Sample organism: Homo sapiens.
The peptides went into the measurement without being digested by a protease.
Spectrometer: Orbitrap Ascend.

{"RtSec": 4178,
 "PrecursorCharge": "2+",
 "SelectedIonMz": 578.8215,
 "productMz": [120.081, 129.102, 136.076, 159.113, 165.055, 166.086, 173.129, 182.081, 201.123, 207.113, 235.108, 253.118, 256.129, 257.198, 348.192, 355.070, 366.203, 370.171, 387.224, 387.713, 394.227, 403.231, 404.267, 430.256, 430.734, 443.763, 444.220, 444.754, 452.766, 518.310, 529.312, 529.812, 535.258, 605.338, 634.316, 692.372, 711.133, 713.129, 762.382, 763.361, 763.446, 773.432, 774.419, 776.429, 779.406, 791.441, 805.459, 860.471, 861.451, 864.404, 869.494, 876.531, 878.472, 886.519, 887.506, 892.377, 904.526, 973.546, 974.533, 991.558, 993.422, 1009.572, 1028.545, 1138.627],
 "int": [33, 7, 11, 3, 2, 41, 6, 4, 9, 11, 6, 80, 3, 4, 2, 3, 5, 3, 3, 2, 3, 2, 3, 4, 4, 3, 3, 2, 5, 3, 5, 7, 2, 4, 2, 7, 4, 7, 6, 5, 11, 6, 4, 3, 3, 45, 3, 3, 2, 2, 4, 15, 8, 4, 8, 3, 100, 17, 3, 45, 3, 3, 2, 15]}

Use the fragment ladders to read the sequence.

Precursor m/z 578.8215, charge 2+, neutral mass 1155.628 Da.

y series, read from the C-terminus, beginning at water plus a proton (19.018):
y1 166.086: +147.068 = F
y2 253.118: +87.032 = S
y3 366.203: +113.085 = L/I
y? 1028.545: +662.342 = a stretch of undetermined residues
Subtract the last y ion from the whole peptide (MH+): 128.09 = K

With a proton (1.007) as the starting point, the b ladder from the N-terminus reads:
b2 257.198: +256.191 = tentatively K + K
b3 404.267: +147.069 = F
b4 518.310: +114.043 = N
b5 605.338: +87.028 = S
b6 692.372: +87.034 = S
b7 791.441: +99.069 = V
b8 904.526: +113.085 = L/I
b9 991.558: +87.032 = S
Delta mass, final b ion to full peptide (MH+ minus water): 147.07 = F

Between the cleavages of b 257.198 and y 1028.545, by the precursor mass: 128.10 = K

Answer: the peptide is KKFNSSVLSF, with calculated mass 1155.629 Da. The mass differences alone cannot distinguish L from I.

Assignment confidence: 99%
Identified fragments:
m/z 166.086: y1+
m/z 253.118: y2+
m/z 366.203: y3+
m/z 1028.545: y9+
m/z 257.198: b2+
m/z 404.267: b3+
m/z 518.310: b4+
m/z 605.338: b5+
m/z 692.372: b6+
m/z 791.441: b7+
m/z 904.526: b8+
m/z 452.766: b8++
m/z 991.558: b9+
m/z 235.108: y2-H2O+
m/z 348.192: y3-H2O+
m/z 773.432: b7-H2O+
m/z 774.419: b7-NH3+
m/z 387.713: b7-NH3++
m/z 886.519: b8-H2O+
m/z 887.506: b8-NH3+
m/z 443.763: b8-H2O++
m/z 973.546: b9-H2O+
m/z 974.533: b9-NH3+
m/z 763.446: a7+
m/z 876.531: a8+
m/z 173.129: LS-CO internal
m/z 201.123: LS internal
m/z 387.224: SSVL internal
m/z 120.081: Imm-F